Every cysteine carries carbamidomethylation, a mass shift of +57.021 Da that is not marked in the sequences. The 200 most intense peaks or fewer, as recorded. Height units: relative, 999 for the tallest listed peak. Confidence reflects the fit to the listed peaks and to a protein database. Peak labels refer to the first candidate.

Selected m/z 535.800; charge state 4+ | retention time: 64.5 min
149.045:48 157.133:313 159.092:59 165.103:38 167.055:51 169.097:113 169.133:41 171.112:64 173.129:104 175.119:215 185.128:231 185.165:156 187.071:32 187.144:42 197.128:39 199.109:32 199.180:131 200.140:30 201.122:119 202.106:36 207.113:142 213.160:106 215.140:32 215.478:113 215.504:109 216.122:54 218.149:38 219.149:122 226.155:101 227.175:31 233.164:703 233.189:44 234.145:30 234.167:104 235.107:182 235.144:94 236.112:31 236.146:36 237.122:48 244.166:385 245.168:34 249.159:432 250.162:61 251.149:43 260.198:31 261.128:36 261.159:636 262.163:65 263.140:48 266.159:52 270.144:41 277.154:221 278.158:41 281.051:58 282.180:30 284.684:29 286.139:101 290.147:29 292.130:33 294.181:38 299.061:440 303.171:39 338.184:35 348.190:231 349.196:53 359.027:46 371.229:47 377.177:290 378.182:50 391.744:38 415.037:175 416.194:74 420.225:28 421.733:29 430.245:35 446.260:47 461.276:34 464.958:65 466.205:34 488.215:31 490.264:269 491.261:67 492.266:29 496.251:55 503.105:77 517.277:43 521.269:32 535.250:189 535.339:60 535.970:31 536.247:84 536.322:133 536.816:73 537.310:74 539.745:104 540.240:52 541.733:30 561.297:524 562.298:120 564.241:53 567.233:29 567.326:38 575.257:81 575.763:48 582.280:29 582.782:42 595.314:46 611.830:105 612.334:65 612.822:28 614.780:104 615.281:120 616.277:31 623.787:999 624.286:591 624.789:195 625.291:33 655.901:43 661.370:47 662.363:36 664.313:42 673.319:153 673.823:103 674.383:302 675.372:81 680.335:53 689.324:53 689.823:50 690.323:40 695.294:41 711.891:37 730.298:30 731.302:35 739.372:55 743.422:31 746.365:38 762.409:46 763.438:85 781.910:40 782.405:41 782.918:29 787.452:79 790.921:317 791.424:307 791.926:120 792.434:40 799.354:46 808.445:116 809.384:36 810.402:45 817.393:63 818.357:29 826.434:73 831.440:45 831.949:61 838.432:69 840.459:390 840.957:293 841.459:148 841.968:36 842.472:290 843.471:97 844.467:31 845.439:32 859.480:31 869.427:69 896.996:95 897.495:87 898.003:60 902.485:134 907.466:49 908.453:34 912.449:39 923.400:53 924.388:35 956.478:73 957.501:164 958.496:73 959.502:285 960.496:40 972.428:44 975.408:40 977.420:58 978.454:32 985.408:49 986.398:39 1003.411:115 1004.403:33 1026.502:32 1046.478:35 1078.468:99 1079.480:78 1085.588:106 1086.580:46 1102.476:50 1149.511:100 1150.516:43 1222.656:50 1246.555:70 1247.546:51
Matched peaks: 561.297 [y5+], 840.459 [y16++], 790.921 [y15++], 157.133 [a2+], 791.424 [y15++ 13C], 674.383 [y6+], 840.957 [y16++ 13C], 377.177 [y3+], 842.472 [y8+], 490.264 [y4+], 348.190 [b3+], 185.128 [b2+], 175.119 [y1+], 957.501 [y9+], 841.459 [y16++ 13C2], 791.926 [y15++ 13C2], 562.298 [y5+ 13C], 1085.588 [y10+], 611.830 [y11++], 843.471 [y8+ 13C], 896.996 [y17++], 897.495 [y17++ 13C], 958.496 [y9+ 13C], 612.334 [y11++ 13C], 831.949 [y16-NH3++], 898.003 [y17++ 13C2], 349.196 [b3+ 13C], 378.182 [y3+ 13C], 1222.656 [y11+], 237.122 [y4-NH3++], 371.229 [internal-LVGT], 762.409 [y14++], 782.405 [y15-H2O++ 13C], 781.910 [y15-H2O++], 792.434 [y15++ 13C3], 711.891 [y13++], 841.968 [y16++ 13C3], 338.184 [internal-SIH], 461.276 [b4+], 844.467 [y8+ 13C2], 282.180 [internal-PAL], 290.147 [y2+]
Candidates, best first:
1. LAYLVGTSIHKDPALALSDR (confidence 99%)
Elemental formula: C96H158N26O29 | Backbone bonds with an ion: 16 of 19 | Residues the ladder does not order: L1-A2, S8-I9, P13-A14
Likely co-fragmented peptide: LFVPATCHYSWPK, 3+, precursor 535.93. Ions: 244.166 [y2+], 261.159 [b2+], 430.245 [y3+], 517.277 [y4+], 680.335 [y5+], 817.393 [y6+], 1149.511 [y9+]

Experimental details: For digestion, trypsin was used. Instrument: Q Exactive HF-X, HCD.